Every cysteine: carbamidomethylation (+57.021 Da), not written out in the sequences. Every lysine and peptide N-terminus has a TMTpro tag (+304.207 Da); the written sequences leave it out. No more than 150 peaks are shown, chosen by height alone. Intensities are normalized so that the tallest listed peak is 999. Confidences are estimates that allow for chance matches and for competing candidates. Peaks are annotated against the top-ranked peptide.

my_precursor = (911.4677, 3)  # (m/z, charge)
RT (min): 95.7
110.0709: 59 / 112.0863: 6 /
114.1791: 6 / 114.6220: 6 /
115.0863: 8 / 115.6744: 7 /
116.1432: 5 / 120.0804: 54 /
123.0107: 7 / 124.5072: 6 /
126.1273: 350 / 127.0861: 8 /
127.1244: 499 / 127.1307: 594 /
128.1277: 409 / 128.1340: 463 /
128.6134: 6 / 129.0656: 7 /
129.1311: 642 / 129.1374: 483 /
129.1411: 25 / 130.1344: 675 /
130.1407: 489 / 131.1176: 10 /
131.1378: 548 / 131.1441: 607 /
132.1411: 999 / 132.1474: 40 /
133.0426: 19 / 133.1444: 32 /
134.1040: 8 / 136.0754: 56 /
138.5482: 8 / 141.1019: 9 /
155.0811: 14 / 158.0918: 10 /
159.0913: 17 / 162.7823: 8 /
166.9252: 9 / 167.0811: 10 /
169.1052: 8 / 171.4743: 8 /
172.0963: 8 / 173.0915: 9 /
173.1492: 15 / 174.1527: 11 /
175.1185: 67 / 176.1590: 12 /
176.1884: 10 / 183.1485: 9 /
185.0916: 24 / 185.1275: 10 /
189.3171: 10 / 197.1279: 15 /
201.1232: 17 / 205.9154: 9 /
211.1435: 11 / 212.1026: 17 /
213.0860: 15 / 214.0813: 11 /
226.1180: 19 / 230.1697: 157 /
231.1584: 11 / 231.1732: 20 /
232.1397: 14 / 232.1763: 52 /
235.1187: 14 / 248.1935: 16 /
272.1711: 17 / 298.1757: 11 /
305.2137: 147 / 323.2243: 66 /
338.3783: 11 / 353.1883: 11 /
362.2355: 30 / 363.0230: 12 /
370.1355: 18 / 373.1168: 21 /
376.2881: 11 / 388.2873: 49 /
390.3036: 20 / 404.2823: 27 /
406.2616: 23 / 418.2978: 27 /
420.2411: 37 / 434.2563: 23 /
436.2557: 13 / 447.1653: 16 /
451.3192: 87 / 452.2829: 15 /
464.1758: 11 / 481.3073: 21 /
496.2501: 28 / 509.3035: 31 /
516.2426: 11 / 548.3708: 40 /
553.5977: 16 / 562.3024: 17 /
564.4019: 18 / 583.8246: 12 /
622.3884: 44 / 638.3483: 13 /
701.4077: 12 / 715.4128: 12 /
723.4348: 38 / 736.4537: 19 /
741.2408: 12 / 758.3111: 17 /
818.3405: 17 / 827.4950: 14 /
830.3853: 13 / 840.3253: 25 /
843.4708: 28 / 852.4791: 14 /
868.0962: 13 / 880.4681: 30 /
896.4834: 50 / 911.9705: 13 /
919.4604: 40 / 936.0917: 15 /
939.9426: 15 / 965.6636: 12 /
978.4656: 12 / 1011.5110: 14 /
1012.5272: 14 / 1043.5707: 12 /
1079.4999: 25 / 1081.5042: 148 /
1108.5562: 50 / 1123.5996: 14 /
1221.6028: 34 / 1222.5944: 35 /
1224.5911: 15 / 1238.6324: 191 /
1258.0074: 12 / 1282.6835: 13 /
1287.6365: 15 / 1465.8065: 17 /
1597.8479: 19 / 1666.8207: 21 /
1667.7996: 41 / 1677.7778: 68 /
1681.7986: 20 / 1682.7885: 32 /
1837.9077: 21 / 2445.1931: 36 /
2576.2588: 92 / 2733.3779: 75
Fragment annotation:
* 736.4537 = y4
* 896.4834 = y5 +C
* 1011.5110 = y6 +D
* 1108.5562 = y7 +P
* 362.2355 = b1 +G
* 509.3035 = b2 +F
* 622.3884 = b3 +L
* 723.4348 = b4 +T
* 852.4791 = b5 +E
* 1123.5996 = b7 +RD
* 562.3024 = b7²⁺
* 1238.6324 = b8 +D
* 1221.6028 = b8-NH3
* 481.3073 = a2
* 373.1168 = CPD internal
* 112.0863 = immonium R-NH3
* 120.0804 = immonium F
* 133.0426 = immonium C(cam)
* 305.2137 = tag ion
* 126.1273 = reporter ion
* 127.1244 = reporter ion
* 127.1307 = reporter ion
* 128.1277 = reporter ion
* 128.1340 = reporter ion
* 129.1311 = reporter ion
* 129.1374 = reporter ion
* 129.1411 = reporter ion
* 130.1344 = reporter ion
* 130.1407 = reporter ion
* 131.1378 = reporter ion
* 131.1441 = reporter ion
* 132.1411 = reporter ion
* 132.1474 = reporter ion
* 133.1444 = reporter ion
Candidates, best first:
- GFLTERDDILCPDCGKDI (secure)
Modifications: only the fixed ones; Chemical formula: C105[13C]14H192N26[15N]4O38S2; Calculated mass: 2731.3806 Da; Precursor error: +0.2 ppm; Intensity explained: 75%; Bonds covered: 11 of 17; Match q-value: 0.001; Source protein: Four and a half LIM domains protein 2 (Fhl2, O70433); Residues: 262-279; Protein's organism: Mus musculus; Measured neutral mass: 2731.381 Da; Residues the ladder does not order: R6-D7, I9-C11, G15-I18

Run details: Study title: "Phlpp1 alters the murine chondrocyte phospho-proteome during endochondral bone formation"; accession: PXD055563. The sample was sourced from Mus musculus. The sample: material: chondrocytes; extract: total protein (unenriched); fraction: 01. Protease for the digest: trypsin. The peptides were measured on Orbitrap Fusion Lumos.